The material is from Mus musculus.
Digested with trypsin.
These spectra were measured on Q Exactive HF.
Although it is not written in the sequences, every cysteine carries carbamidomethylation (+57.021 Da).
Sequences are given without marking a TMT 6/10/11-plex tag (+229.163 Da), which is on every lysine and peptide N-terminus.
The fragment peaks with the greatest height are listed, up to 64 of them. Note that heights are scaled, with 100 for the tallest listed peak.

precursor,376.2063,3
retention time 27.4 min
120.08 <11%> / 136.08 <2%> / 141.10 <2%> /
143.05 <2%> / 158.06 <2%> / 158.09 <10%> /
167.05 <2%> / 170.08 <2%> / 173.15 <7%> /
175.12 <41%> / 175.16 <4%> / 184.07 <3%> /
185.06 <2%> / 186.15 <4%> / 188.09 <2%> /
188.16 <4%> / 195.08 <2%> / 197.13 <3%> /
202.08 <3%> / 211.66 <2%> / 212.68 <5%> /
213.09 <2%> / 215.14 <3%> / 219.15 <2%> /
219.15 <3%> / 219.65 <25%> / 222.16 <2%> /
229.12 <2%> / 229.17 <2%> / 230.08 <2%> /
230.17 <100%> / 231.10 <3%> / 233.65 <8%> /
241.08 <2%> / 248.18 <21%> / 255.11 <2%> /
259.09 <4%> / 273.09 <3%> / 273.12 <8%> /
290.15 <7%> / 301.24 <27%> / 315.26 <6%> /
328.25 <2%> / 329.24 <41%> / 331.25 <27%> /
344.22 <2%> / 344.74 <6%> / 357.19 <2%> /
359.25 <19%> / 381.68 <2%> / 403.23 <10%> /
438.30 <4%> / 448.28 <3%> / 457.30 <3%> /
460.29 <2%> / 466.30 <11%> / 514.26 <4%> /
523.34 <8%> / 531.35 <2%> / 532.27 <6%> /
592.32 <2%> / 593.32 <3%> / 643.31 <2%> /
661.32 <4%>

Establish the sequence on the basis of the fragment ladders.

Precursor record: m/z 376.2063 | charge 3+ | neutral mass 1125.597 Da.

The y series is read from the C-terminus and starts from water plus a proton (19.018):
y1 175.12: +156.10 = R
y2 290.15: +115.03 = D
y3 403.23: +113.08 = L/I
y4 532.27: +129.04 = E
y5 661.32: +129.05 = E
From: last y ion; to: whole peptide (MH+); difference: 465.28 = perhaps H + V, after taking off the terminal +229.16 (order unknown)

b ladder as read from the N-terminus, with a proton (1.007) as the base:
b1 329.24: +328.23 = V with the terminal +229.16
b2 466.30: +137.06 = H

The peptide assignment is VHEEIDR, for which the calculated mass is 1125.598 Da. Note that the steps do not separate L from I.

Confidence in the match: firm
What each peak is: 158.09 y1-17 | 175.12 y1 | 230.17 whole tag | 233.65 b2^2+ | 273.12 y2-17 | 290.15 y2 | 301.24 a1 | 329.24 b1 | 403.23 y3 | 438.30 a2 | 466.30 b2 | 514.26 y4-18 | 532.27 y4 | 643.31 y5-18 | 661.32 y5